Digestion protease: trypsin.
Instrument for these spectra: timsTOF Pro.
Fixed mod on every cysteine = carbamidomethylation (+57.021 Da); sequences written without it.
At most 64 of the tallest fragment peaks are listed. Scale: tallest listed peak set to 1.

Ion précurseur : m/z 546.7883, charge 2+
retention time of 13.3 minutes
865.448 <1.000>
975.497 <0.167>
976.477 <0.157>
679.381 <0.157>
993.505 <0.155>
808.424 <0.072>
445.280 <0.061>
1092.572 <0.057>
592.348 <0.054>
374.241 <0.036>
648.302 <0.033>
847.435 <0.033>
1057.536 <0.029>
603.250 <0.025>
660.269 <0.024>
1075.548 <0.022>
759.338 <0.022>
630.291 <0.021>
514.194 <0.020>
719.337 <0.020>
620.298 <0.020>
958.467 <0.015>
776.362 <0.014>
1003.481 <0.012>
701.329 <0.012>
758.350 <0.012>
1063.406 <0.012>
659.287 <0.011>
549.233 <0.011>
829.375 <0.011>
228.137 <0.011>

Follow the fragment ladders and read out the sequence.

Precursor m/z 546.7883 at 2+ works out to 1091.562 Da neutral mass.

Stepping through the y ions from the C-terminus, beginning from water plus a proton (19.018):
y? 374.241: +355.223 = a gap, left open
y? 445.280: +71.039 = A
y? 592.348: +147.068 = F
y? 679.381: +87.033 = S
y? 808.424: +129.043 = E
y? 865.448: +57.024 = G
y? 993.505: +128.057 = Q
Going from the last y ion to the whole peptide (MH+): 99.06 = V

Reading from the N-terminal end, the b series starts at a proton (1.007):
b2 228.137: +227.130 = a gap that fits A + R, or L/I + N, or Q + V (order open)
b? 648.302: +420.165 = a gap, left open
b? 719.337: +71.035 = A
b? 776.362: +57.025 = G
Subtract the last b ion from the whole peptide (MH+, less water): 298.20 = a gap, left open

These singly charged ions give only part of the sequence: VQGESFAG(298.20 Da).

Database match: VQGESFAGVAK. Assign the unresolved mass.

VAK accounts for the 298.20 gap (calc. 298.200).
The whole peptide comes to 1091.561 Da, against 1091.562 measured.

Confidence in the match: secure, 99%
Identified fragments:
- 374.241: y4
- 445.280: y5
- 592.348: y6
- 679.381: y7
- 808.424: y8
- 865.448: y9
- 993.505: y10
- 228.137: b2
- 648.302: b6
- 719.337: b7
- 776.362: b8
- 847.435: y9-H2O
- 975.497: y10-H2O
- 976.477: y10-NH3
- 630.291: b6-H2O
- 701.329: b7-H2O
- 758.350: b8-H2O
- 759.338: b8-NH3
- 1092.572: precursor